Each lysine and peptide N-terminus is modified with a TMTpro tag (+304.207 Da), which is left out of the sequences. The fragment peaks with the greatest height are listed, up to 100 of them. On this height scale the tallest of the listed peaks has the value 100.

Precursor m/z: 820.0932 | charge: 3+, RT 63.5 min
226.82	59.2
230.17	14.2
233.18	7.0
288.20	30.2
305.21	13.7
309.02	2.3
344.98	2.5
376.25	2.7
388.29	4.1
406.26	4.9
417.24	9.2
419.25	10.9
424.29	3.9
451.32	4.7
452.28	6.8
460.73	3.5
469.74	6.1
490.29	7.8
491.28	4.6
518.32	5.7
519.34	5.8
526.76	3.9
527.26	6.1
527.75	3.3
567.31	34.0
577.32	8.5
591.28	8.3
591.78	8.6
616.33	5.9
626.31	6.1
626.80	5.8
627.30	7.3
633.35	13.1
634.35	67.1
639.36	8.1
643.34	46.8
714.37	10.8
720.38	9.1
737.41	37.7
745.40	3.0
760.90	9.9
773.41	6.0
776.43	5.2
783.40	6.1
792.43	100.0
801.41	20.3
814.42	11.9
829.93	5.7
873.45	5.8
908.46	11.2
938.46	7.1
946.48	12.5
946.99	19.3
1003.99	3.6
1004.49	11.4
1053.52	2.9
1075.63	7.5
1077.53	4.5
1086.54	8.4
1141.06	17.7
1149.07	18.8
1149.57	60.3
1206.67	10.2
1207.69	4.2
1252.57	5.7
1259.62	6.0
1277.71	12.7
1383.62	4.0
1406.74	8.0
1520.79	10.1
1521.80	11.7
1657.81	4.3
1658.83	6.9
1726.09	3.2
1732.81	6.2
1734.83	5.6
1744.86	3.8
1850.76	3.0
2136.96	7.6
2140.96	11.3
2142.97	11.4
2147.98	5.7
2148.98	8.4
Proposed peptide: FDFSHNEAMKPEEIR, 99%
PTMs: only the fixed ones; Molecular formula: C97[13C]14H170N24[15N]4O32S; Share of listed intensity explained: 38%; Measured neutral mass: 2457.258 Da; Order taken from the database: P11-E12, I14-R15
Interpreted peaks: 288.20 is y2; 305.21 is tag ion; 417.24 is y3; 424.29 is a1; 452.28 is b1; 460.73 is b5-H2O++; 469.74 is b5++; 526.76 is b6++; 567.31 is b2; 591.28 is b7++; 591.78 is b7++ iso1; 626.31 is y5-NH3; 626.80 is b8++; 627.30 is b8++ iso1; 639.36 is y8++; 643.34 is y5; 714.37 is b3; 760.90 is y10++; 773.41 is a4; 783.40 is b4-H2O; 801.41 is b4; 814.42 is prec-NH3+++; 908.46 is b10++; 938.46 is b5; 946.48 is y13++; 946.99 is y13++ iso1; 1003.99 is y14++; 1075.63 is y6; 1077.53 is b13-NH3++; 1206.67 is y7; 1252.57 is b8; 1277.71 is y8; 1383.62 is b9; 1406.74 is y9; 1520.79 is y10; 1744.86 is y12

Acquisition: Protease for the digest: trypsin. The peptides were measured on Orbitrap Fusion Lumos.